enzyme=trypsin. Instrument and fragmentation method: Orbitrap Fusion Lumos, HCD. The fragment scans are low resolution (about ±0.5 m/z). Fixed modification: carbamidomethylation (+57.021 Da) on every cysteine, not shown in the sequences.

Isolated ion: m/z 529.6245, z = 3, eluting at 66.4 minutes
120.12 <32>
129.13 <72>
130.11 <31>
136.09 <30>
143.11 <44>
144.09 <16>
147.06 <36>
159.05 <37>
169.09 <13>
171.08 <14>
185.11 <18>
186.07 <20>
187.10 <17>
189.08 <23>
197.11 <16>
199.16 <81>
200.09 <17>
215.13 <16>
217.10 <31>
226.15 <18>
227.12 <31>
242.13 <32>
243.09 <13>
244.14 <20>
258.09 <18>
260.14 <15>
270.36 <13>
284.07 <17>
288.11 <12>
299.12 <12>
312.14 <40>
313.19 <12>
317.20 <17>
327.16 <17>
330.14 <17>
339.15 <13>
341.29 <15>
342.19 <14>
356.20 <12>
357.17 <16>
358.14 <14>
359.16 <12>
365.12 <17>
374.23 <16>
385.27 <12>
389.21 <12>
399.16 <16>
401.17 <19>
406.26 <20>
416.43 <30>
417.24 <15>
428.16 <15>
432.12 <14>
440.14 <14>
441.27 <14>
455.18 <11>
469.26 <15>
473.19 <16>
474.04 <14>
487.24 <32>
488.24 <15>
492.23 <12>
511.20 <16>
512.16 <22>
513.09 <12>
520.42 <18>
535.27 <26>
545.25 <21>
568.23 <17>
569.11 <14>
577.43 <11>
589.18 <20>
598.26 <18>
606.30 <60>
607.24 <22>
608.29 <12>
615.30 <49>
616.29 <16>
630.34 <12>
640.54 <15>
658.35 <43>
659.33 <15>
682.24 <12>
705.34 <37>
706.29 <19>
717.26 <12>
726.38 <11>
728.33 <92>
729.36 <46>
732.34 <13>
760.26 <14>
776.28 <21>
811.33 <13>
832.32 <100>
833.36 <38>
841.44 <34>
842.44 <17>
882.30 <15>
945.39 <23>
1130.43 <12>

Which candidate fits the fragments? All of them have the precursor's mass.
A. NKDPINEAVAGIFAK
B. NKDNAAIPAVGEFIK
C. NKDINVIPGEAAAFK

A

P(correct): 99%
Assigned peaks: 120.12 Imm-F, 129.13 y(1)-H2O, 147.06 y(1), 215.13 a(2), 330.14 a(3), 365.12 y(3), 406.26 b(7)++, 455.18 b(4), 535.27 y(5), 568.23 b(5), 606.30 y(6), 607.24 y(6) M+1, 615.30 y(12)++, 682.24 b(6), 705.34 y(7), 706.29 y(7) M+1, 776.28 y(8), 811.33 b(7), 882.30 b(8)